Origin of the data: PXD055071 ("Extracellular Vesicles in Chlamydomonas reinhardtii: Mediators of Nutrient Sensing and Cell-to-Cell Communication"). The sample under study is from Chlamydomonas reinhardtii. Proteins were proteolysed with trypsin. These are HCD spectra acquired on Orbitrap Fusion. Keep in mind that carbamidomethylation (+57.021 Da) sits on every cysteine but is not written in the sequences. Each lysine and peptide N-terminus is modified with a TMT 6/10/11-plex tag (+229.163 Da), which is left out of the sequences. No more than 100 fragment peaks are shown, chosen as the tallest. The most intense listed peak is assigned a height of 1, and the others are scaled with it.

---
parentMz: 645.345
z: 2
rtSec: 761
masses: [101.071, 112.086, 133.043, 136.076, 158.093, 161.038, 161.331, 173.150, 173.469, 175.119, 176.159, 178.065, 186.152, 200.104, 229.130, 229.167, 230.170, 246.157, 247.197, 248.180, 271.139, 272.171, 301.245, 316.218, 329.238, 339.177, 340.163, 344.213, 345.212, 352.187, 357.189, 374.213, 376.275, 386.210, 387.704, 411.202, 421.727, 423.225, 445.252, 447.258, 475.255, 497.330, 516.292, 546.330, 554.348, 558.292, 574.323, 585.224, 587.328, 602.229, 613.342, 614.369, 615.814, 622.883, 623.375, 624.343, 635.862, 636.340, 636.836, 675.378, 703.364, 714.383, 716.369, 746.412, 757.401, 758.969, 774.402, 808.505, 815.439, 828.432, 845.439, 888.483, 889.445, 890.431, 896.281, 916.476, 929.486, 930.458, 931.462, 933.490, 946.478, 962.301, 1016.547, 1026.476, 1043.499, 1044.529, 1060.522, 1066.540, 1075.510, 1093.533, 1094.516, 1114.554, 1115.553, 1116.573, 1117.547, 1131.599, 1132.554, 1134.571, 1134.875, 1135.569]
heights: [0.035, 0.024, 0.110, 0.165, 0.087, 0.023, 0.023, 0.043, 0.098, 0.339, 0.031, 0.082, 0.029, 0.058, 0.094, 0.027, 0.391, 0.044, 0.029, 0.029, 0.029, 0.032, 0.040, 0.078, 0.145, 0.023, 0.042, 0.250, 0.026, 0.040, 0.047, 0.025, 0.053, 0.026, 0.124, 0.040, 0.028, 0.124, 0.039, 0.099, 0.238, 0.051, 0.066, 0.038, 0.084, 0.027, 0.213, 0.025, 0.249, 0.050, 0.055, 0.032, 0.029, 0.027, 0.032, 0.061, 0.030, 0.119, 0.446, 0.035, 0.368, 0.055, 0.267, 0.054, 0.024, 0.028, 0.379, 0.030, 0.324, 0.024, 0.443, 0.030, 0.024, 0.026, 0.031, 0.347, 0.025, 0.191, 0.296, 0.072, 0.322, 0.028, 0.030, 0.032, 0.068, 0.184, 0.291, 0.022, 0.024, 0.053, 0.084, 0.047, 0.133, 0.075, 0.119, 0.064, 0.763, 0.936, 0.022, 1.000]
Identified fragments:
ion	m/z
y1	175.119
y2	246.157
y3	374.213
y4	445.252
y5	516.292
y6	587.328
y7	716.369
y8	815.439
y9	946.478
b1	344.213
b2	475.255
b3	574.323
b4	703.364
b5	774.402
b6	845.439
b7	916.476
b8	1044.529
y1-NH3	158.093
y2-NH3	229.130
y3-NH3	357.189
a1	316.218
a2	447.258
a3	546.330
a5	746.412
a7	888.483
precursor-H2O++	636.340
precursor-NH3++	636.836
int(AQ)	200.104
int(AAQ)	271.139
imm(Q)	101.071
imm(R-NH3)	112.086
whole tag	230.170
Plausible peptides:
1. NMVEAAAQAR	99%
Modified residues: only the fixed ones; Formula: C50[13C]4H93N16[15N]O17S; Calculated monoisotopic mass: 1288.6761 Da; Intensity explained: 47%; Precursor neutral mass: 1288.675 Da; Residues whose order the peaks leave open: none